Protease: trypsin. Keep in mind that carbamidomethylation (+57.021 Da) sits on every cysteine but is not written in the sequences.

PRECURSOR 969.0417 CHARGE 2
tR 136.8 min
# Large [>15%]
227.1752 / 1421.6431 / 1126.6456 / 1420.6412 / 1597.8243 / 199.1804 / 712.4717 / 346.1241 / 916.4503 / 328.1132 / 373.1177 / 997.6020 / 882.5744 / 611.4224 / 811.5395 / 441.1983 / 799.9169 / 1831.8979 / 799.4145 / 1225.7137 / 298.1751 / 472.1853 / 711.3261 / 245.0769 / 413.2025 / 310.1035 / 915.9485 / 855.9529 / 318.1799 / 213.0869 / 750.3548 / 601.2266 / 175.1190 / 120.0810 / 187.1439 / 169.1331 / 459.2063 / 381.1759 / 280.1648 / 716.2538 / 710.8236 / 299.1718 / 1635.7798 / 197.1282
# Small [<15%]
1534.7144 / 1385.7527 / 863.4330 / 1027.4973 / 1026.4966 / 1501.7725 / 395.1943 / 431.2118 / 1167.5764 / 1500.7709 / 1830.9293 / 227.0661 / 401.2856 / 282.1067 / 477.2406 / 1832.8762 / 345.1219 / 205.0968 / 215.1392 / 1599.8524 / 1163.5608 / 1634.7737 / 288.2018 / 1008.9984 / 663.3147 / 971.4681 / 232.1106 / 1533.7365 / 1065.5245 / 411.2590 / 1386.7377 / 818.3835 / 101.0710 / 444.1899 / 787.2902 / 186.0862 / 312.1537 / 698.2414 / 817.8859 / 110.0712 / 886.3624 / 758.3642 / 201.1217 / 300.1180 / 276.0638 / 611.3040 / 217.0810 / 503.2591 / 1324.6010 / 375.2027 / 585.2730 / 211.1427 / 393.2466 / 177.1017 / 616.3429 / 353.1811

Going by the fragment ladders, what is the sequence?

Since the precursor at m/z 969.0417 has charge 2+, its neutral mass is 1936.069 Da.

Starting from water plus a proton (19.018), the y series reads from the C-terminus:
y1 175.1190: +156.1012 = R
y2 288.2018: +113.0828 = L/I
y3 401.2856: +113.0838 = L/I
y5 611.4224: +210.1368 = perhaps L/I + P (order unknown)
y6 712.4717: +101.0493 = T
y7 811.5395: +99.0678 = V
y8 882.5744: +71.0349 = A
y9 997.6020: +115.0276 = D
y10 1126.6456: +129.0436 = E
y11 1225.7137: +99.0681 = V
y12 1385.7527: +160.0390 = C(+57.02)
y13 1500.7709: +115.0182 = D
y14 1597.8243: +97.0534 = P
From the end of the y ladder to the whole peptide (MH+): 339.25 = a gap that this step does not resolve

Together the steps give (339.25 Da)PDCVEDAVT(210.1368 Da)LLR, with each open stretch written as its mass. L is written for L/I.

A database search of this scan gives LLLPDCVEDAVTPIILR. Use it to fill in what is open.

339.25 Da is LLL, whose residues add up to 339.252.
210.1368 Da is PI, whose residues add up to 210.137.
Whole peptide: calculated 1936.070 Da, measured 1936.069.

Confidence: 0.99
Fragment annotation: y(1) = 175.1190; y(2) = 288.2018; y(3) = 401.2856; y(5) = 611.4224; y(6) = 712.4717; y(7) = 811.5395; y(8) = 882.5744; y(9) = 997.6020; y(10) = 1126.6456; y(11) = 1225.7137; y(12) = 1385.7527; y(13) = 1500.7709; y(14) = 1597.8243; y(14)^2 = 799.4145; y(15)^2 = 855.9529; b(2) = 227.1752; a(2) = 199.1804; int(VTP-18) = 280.1648; int(VTP) = 298.1751; int(PDC) = 373.1177; int(VTPI) = 411.2590; int(PDCV) = 472.1853; int(PDCVE) = 601.2266; int(PDCVED) = 716.2538; y(14)^2 M+1 = 799.9169; y(13) M+1 = 1501.7725